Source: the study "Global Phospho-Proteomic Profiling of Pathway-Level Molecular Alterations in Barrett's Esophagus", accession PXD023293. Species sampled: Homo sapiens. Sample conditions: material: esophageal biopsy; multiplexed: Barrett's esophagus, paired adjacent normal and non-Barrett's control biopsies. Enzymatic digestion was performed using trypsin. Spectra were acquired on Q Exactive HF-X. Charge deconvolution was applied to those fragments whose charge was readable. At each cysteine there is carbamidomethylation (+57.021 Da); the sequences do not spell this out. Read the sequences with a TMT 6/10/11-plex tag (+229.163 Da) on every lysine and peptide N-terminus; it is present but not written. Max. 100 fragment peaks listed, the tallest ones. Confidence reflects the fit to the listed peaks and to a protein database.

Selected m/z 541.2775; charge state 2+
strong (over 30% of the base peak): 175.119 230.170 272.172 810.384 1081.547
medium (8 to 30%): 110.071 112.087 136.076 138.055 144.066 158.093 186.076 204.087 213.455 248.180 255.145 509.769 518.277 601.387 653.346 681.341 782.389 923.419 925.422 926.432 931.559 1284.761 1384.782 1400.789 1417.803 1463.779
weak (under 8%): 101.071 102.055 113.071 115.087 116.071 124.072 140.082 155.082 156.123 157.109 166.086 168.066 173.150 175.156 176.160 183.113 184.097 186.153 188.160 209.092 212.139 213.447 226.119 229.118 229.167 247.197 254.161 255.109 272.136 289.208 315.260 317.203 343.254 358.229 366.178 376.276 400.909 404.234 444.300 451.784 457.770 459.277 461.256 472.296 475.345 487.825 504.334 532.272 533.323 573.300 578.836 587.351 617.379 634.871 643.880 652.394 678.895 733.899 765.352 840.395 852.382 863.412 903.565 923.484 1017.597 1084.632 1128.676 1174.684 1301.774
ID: SSGGYEPR, 99%
Mods: only the fixed ones; Calculated mass: 1080.5403 Da; Precursor mass error: +0.2 ppm; Share of listed intensity explained: 51%; Source protein: RNA-binding protein FUS (FUS, P35637); Taxon: Homo sapiens; Neutral mass: 1080.540 Da; Residues the ladder does not order: none
Assigned peaks: {"102.055": "Imm-E", "112.087": "Imm-R-NH3", "136.076": "Imm-Y", "157.109": "y1-H2O+", "158.093": "y1-NH3+", "175.119": "y1+", "230.170": "intact tag", "254.161": "y2-H2O+", "255.145": "y2-NH3+", "272.172": "y2+", "289.208": "a1+", "317.203": "b1+", "404.234": "b2+", "461.256": "b3+", "518.277": "b4+", "532.272": "prec-H2O++", "653.346": "a5+", "681.341": "b5+", "765.352": "y7+", "782.389": "a6+", "810.384": "b6+", "1081.547": "prec+"}